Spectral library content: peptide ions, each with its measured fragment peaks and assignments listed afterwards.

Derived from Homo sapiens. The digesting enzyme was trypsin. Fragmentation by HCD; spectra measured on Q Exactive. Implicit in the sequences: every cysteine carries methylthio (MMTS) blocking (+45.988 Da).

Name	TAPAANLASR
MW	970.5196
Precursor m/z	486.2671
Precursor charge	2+
70.066 100 imm(P)
72.082 4
74.061 6 a1
84.045 4
84.081 4
86.097 8 imm(L/I)
98.061 1
101.071 9
102.056 2
110.071 4
112.087 1 imm(R-NH3)
115.087 2
126.055 4
127.087 13
129.103 4
130.086 1
139.086 1
141.102 35 int. AP-CO
145.097 46 a2
147.112 4
149.023 3
155.081 7 b2-H2O
158.093 1 y1-NH3
167.081 2
169.097 37 int. AP
173.092 16 b2
175.119 11 y1
186.087 1 int. AN
191.164 1
195.113 1
227.175 2
240.134 11 int. APA
244.166 1
260.196 2
262.151 4 y2
264.133 5
301.140 1
309.157 1
316.163 2 y3-NH3
316.693 1
333.188 12 y3
337.150 1
341.219 4
351.201 3
354.177 5 int. PAAN
391.711 3 y8-NH3++
400.224 44 y8++
432.253 1
438.271 5
446.273 8 y4
446.719 1
455.722 1
467.260 2 int. PAANL
507.770 4
535.322 2
547.782 2
556.297 7
560.315 15 y5
604.824 5
614.329 2 y6-NH3
631.351 47 y6
653.347 1
702.388 40 y7
799.440 23 y8
//
Confidence: high, 99%